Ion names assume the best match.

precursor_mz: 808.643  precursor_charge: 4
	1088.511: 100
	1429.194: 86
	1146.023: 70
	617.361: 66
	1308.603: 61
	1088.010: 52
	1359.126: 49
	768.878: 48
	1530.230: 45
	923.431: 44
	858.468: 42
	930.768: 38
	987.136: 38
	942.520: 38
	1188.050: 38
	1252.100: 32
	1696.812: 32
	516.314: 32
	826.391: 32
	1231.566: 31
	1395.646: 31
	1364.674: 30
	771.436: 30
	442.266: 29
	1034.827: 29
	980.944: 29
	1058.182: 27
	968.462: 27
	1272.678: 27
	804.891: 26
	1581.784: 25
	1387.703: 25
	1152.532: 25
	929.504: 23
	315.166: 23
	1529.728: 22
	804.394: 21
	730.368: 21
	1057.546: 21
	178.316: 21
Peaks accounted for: b5 = 442.266, c6 = 516.314, c7 = 617.361, z6 = 730.368, z13++ = 768.878, c9 = 771.436, z14++ = 826.391, c10 = 858.468, z16++ = 923.431, c11 = 929.504, y26+++ = 930.768, z8 = 942.520, y27+++ = 968.462, z17++ = 980.944, c30+++ = 1034.827, z9 = 1057.546, z19++ = 1088.010, c22++ = 1088.511, c23++ = 1146.023, z20++ = 1152.532, z21++ = 1188.050, z22++ = 1231.566, c25++ = 1252.100, c14 = 1272.678, z24++ = 1308.603, z25++ = 1359.126, c27++ = 1364.674, c15 = 1387.703, y26++ = 1395.646, c28++ = 1429.194, c17 = 1581.784, c18 = 1696.812
Best candidate: SLGAIGTGPSAELTDHGDQSYTDLVKPEMNK (prob. 0.99)
Modifications: none; Chemical formula: C137H219N37O51S; Cleavages seen: 18 of 30

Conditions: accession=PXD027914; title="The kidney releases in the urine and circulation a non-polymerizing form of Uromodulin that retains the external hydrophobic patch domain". The sample: organism: Homo sapiens; method: Orbitrap Fusion Lumos, trypsin digest, EThcD. Proteins were cut into peptides with trypsin. MS2 fragmentation method: EThcD.